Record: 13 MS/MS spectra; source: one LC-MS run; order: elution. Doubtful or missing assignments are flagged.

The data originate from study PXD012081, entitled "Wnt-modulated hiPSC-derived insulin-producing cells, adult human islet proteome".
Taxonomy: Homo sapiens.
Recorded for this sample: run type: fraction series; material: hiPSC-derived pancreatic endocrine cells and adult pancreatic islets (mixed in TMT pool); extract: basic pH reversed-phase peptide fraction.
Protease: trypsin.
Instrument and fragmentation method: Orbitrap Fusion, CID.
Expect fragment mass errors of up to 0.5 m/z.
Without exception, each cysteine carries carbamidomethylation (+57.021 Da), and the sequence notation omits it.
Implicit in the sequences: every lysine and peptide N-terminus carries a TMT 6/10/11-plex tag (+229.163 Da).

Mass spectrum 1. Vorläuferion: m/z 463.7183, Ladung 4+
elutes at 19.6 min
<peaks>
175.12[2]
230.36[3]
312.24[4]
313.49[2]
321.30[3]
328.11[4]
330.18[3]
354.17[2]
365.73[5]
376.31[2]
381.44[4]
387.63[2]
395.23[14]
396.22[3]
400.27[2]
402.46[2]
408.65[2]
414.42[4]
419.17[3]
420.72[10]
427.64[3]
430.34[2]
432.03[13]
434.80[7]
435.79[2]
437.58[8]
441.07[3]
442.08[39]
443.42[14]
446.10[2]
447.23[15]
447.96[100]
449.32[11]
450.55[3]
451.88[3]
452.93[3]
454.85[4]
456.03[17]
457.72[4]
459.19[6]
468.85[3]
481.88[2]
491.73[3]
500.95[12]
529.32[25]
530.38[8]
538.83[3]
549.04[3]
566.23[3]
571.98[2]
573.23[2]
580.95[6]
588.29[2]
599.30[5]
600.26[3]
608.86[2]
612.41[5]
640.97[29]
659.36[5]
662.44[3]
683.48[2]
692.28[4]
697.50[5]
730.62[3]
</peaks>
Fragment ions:
ion	m/z
y2	312.24
y3	459.19
y7²⁺	432.03
y8²⁺	500.95
y10³⁺	442.08
b2	414.42
b3	529.32
b4	692.28
b9²⁺	640.97
b3+i	530.38
What it could be:
1. ALDYCHSM[Oxidation]GIM[Oxidation]HR (confidence 99%)
PTMs: oxidation on M8 and oxidation on M11 | Molecular formula: C74[13C]4H123N22[15N]O23S3 | Intensity explained: 30%

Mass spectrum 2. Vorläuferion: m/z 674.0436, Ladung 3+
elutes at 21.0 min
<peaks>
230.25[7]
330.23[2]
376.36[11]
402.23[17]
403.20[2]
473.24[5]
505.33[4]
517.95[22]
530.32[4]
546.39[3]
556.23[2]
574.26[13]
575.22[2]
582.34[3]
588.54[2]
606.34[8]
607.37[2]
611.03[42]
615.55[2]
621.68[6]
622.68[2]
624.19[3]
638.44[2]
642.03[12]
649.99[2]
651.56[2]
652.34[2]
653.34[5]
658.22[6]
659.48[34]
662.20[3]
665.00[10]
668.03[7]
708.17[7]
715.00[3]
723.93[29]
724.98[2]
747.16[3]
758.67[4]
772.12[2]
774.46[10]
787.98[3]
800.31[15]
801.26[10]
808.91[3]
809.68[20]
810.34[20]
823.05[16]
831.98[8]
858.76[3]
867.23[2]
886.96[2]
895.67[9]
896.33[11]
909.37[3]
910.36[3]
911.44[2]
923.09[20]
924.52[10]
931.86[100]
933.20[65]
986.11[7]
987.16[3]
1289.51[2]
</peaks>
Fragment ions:
ion	m/z
y1	376.36
y2	505.33
y3	606.34
y5²⁺	517.95
y6²⁺	582.34
y7²⁺	611.03
y9²⁺	723.93
y10²⁺	774.46
y11²⁺	810.34
b2	402.23
b3	473.24
b4	574.26
b6	800.31
b12²⁺	823.05
y9-H2O²⁺	715.00
b4-H2O	556.23
b5-H2O	653.34
b2+i	403.20
b4+i	575.22
y3+i	607.37
b6+i	801.26
What it could be:
1. GDATPEGEKATEK (confidence 99%)
PTMs: only the fixed ones | Molecular formula: C78[13C]12H149N18[15N]3O30 | Intensity explained: 37%

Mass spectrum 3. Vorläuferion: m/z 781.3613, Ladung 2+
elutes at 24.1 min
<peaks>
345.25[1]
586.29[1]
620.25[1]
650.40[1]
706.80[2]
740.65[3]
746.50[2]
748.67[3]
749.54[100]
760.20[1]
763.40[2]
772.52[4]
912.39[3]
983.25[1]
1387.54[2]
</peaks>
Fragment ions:
ion	m/z
b3	620.25
b5	912.39
b9	1387.54
prec-H2O²⁺	772.52
What it could be:
1. DFQYEAM[Oxidation]QER (confidence 90%)
PTMs: oxidation on M7 | Molecular formula: C64[13C]4H101N16[15N]O23S | Intensity explained: 8%

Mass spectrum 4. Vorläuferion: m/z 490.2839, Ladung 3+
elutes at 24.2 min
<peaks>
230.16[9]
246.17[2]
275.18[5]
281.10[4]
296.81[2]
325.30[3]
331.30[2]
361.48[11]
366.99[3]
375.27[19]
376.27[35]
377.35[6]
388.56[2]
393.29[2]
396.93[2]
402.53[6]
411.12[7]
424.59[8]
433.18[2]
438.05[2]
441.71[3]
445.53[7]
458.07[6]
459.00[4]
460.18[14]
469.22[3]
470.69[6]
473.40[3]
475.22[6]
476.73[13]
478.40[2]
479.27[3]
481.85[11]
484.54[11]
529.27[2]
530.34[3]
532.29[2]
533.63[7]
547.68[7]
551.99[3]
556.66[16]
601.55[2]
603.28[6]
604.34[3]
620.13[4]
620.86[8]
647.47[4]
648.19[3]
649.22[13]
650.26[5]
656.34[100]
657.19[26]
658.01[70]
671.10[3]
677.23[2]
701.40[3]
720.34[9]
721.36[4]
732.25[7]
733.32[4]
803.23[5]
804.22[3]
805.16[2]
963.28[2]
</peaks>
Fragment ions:
ion	m/z
y1	376.27
y3	649.22
y4	720.34
b1	393.29
b4²⁺	375.27
b2-NH3	532.29
b3-NH3	603.28
b6-H2O²⁺	481.85
prec-H2O³⁺	484.54
y1+i	377.35
b3-NH3+i	604.34
y3+i	650.26
y4+i	721.36
What it could be:
1. YRAEACIK (confidence 99%)
PTMs: only the fixed ones | Molecular formula: C59[13C]8H111N15[15N]2O17S | Intensity explained: 23%

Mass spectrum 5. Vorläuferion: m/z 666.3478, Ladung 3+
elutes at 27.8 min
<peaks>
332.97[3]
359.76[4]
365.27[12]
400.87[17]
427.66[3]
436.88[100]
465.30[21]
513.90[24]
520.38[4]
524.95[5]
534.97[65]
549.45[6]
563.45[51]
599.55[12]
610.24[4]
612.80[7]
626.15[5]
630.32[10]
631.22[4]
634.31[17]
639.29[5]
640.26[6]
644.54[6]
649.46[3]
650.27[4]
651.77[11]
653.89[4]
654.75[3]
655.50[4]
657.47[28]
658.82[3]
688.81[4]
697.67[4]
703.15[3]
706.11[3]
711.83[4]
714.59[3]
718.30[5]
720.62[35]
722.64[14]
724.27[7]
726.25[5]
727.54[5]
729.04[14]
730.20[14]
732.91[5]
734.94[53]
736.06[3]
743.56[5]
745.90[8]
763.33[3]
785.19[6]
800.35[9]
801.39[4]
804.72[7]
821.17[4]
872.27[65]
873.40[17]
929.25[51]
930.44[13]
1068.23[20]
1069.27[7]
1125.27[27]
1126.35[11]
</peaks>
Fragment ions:
ion	m/z
y8	718.30
y10	872.27
y10²⁺	436.88
y12	1068.23
y12²⁺	534.97
y13²⁺	599.55
b5	630.32
b6	729.04
b6²⁺	365.27
b7	800.35
b8	929.25
b8²⁺	465.30
b10	1125.27
b10²⁺	563.45
b12²⁺	640.26
b13²⁺	688.81
a3 or b7²⁺	400.87
b7+i	801.39
y10+i	873.40
b8+i	930.44
y12+i	1069.27
b10+i	1126.35
What it could be:
1. GAASNVAEPVPGPTGGSSGR (confidence 90%)
PTMs: only the fixed ones | Molecular formula: C80[13C]4H138N25[15N]O30 | Intensity explained: 60%

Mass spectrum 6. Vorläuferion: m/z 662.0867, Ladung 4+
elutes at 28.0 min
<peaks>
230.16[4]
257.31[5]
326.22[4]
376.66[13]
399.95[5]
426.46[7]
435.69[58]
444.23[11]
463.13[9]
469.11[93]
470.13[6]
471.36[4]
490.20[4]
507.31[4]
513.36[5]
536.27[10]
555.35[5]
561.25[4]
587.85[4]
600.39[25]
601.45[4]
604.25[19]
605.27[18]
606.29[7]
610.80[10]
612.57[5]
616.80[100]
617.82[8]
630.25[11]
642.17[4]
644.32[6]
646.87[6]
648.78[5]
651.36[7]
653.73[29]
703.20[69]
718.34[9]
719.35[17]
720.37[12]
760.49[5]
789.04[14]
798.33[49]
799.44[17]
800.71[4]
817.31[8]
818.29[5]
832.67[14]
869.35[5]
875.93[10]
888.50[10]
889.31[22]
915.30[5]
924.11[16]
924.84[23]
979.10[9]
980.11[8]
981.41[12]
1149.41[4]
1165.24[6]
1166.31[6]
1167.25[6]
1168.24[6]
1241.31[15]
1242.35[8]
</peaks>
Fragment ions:
ion	m/z
y2	513.36
y2²⁺	257.31
y6	869.35
y6²⁺	435.69
y8²⁺	561.25
y11²⁺	703.20
y11³⁺	469.11
y12²⁺	760.49
y13²⁺	789.04
y14²⁺	832.67
y15²⁺	875.93
y16²⁺	924.84
y16³⁺	616.80
b3	600.39
b5	798.33
b15²⁺	889.31
b3+i	601.45
b5+i	799.44
What it could be:
1. LQEPTPSSGDPGEHDPASTHK (confidence 99%)
PTMs: only the fixed ones | Molecular formula: C107[13C]8H179N29[15N]2O40 | Intensity explained: 57%

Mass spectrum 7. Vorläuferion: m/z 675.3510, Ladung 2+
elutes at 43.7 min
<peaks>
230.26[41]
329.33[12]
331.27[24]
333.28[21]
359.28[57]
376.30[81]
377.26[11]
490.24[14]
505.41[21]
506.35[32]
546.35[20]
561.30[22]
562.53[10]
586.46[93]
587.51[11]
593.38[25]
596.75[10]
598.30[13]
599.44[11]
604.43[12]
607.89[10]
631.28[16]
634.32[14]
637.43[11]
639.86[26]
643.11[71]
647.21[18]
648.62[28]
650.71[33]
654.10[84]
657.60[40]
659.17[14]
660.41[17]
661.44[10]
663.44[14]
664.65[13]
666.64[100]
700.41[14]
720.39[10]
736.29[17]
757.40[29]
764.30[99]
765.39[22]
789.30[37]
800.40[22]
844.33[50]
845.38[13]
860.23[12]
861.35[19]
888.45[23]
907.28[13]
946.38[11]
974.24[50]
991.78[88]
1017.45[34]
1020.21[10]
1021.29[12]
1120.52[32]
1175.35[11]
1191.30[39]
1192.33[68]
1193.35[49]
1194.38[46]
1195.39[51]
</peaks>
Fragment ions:
ion	m/z
y3	333.28
y8	860.23
b1	359.28
b2	490.24
b6	888.45
b7	1017.45
b9	1175.35
a1	331.27
b3 or y5	561.30
y7 or b5	789.30
prec-H2O²⁺	666.64
What it could be:
1. EMADIVEASR (confidence 99%)
PTMs: only the fixed ones | Molecular formula: C53[13C]4H97N14[15N]O20S | Intensity explained: 18%

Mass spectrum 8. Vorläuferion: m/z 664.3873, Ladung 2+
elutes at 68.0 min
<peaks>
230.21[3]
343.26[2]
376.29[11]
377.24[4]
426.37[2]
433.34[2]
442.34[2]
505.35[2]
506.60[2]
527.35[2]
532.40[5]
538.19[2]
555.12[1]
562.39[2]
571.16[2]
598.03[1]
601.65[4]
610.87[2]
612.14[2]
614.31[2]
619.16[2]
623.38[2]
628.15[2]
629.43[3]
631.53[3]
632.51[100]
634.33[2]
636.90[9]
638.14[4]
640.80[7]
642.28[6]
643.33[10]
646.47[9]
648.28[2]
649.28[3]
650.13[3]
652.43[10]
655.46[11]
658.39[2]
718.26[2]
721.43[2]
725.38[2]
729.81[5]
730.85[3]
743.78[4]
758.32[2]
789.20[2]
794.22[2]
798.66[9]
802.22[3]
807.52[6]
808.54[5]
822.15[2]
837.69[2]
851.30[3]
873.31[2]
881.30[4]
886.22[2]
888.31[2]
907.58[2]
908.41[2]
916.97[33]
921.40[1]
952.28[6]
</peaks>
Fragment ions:
ion	m/z
y1	376.29
b1	343.26
b2	442.34
b6	952.28
prec-H2O²⁺	655.46
What it could be:
1. LVTM[Oxidation]FDK (confidence 90%)
PTMs: oxidation on M4 | Molecular formula: C55[13C]8H104N10[15N]2O16S | Intensity explained: 9%

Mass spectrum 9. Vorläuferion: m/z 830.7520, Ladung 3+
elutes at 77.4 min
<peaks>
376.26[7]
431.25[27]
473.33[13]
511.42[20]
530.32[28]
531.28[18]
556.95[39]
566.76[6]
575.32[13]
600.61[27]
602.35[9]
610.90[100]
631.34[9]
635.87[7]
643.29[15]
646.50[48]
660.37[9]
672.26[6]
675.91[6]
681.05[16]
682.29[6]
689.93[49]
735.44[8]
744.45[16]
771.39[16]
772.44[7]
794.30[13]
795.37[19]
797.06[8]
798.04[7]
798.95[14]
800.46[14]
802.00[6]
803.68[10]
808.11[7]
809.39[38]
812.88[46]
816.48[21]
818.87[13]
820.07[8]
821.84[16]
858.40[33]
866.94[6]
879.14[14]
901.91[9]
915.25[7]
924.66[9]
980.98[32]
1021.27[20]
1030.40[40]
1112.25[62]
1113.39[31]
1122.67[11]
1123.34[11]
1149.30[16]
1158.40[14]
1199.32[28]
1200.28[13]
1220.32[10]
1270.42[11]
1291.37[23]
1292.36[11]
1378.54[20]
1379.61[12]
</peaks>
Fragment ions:
ion	m/z
y4	431.25
y5	530.32
y6	643.29
y8	771.39
y11	1112.25
y11²⁺	556.95
y12	1199.32
y12²⁺	600.61
y13	1270.42
y13²⁺	635.87
y15²⁺	735.44
b4	631.34
b6	858.40
b7	1021.27
b8	1149.30
b9	1220.32
b9²⁺	610.90
b10	1291.37
b11	1378.54
b11²⁺	689.93
b16²⁺	924.66
b17²⁺	980.98
b18²⁺	1030.40
b20²⁺	1123.34
b21²⁺	1158.40
b16-H2O²⁺	915.25
y8+i	772.44
y11+i	1113.39
y12+i	1200.28
b10+i	1292.36
b11+i	1379.61
What it could be:
1. TDGQLNYQAASPDEGALVNAAR (confidence 99%)
PTMs: only the fixed ones | Molecular formula: C102[13C]4H169N30[15N]O38 | Intensity explained: 61%

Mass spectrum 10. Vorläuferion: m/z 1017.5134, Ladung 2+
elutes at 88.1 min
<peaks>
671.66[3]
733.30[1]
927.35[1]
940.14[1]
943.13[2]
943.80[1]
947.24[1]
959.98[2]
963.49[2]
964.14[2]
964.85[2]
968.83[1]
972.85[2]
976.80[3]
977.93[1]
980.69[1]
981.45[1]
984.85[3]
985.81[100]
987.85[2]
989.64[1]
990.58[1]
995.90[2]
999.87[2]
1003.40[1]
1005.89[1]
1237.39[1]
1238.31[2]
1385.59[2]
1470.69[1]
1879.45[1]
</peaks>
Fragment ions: -
What it could be:
1. CM[Oxidation]LFSSGTVQLTTTSR (confidence 60%)

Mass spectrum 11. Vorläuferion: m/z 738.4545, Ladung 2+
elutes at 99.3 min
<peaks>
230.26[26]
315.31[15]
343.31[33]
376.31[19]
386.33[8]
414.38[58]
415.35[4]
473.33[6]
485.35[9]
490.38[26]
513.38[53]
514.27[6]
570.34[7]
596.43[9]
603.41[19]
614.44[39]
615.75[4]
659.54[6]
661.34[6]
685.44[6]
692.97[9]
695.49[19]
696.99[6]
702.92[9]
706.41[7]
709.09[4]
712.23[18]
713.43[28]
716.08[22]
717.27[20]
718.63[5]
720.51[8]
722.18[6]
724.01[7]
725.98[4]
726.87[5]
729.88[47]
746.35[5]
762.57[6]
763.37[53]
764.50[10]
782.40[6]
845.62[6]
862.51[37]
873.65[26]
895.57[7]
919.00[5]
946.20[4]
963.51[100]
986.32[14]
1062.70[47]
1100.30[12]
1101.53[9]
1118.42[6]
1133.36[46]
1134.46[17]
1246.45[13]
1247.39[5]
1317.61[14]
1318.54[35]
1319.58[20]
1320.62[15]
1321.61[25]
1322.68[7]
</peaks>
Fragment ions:
ion	m/z
y1	376.31
y2	490.38
y3	603.41
y4	763.37
y5	862.51
y6	963.51
y7	1062.70
b1	343.31
b2	414.38
b3	513.38
b4	614.44
b5	713.43
b6	873.65
y4-NH3	746.35
b4-H2O	596.43
b5-H2O	695.49
a1	315.31
a2	386.33
a3	485.35
a5	685.44
prec-H2O²⁺	729.88
b2+i	415.35
b3+i	514.27
y4+i	764.50
What it could be:
1. LAVTVCINK (confidence 99%)
PTMs: only the fixed ones | Molecular formula: C60[13C]8H120N14[15N]2O17S | Intensity explained: 60%

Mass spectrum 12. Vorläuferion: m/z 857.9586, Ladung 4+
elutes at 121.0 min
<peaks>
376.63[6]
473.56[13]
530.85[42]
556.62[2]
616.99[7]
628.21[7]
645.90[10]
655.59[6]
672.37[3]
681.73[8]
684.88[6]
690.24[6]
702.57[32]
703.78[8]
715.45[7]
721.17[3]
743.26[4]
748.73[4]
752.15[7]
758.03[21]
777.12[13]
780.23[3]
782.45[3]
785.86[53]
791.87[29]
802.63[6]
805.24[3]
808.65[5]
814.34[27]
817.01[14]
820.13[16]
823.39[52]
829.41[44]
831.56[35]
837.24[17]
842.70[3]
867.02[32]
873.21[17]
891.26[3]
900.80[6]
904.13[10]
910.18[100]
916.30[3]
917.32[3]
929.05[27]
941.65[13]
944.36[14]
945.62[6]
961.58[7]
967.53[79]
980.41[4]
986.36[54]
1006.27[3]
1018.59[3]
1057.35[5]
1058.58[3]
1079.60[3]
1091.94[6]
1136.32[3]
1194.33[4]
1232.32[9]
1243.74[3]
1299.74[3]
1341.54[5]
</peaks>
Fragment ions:
ion	m/z
y2	473.56
y5	702.57
y6	831.56
b11²⁺	873.21
b12²⁺	941.65
b13³⁺	681.73
b15²⁺	1136.32
b15³⁺	758.03
b16³⁺	791.87
b17³⁺	829.41
b18²⁺	1299.74
b18³⁺	867.02
b19³⁺	910.18
b20³⁺	929.05
b21³⁺	967.53
b22³⁺	986.36
What it could be:
1. SLATWENENKIHCTQTLLEGDGPK (confidence 99%)
PTMs: only the fixed ones | Molecular formula: C141[13C]12H245N36[15N]3O47S | Intensity explained: 54%

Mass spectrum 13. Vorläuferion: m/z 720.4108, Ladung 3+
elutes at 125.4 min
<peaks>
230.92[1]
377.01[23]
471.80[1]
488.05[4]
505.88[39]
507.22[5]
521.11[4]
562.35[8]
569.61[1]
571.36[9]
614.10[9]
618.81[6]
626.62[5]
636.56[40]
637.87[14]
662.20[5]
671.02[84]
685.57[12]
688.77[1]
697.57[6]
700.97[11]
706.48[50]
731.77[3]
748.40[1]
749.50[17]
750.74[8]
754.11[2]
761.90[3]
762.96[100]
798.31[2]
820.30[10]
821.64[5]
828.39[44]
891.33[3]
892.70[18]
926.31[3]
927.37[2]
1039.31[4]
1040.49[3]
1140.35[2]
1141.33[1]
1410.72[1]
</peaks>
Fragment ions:
ion	m/z
y3	636.56
y4	749.50
y5	820.30
y6	891.33
b12	1410.72
b14²⁺	828.39
b15²⁺	892.70
What it could be:
1. LQAASPELTQAAIMEK (confidence 90%)
PTMs: only the fixed ones | Molecular formula: C89[13C]8H165N21[15N]2O29S | Intensity explained: 24%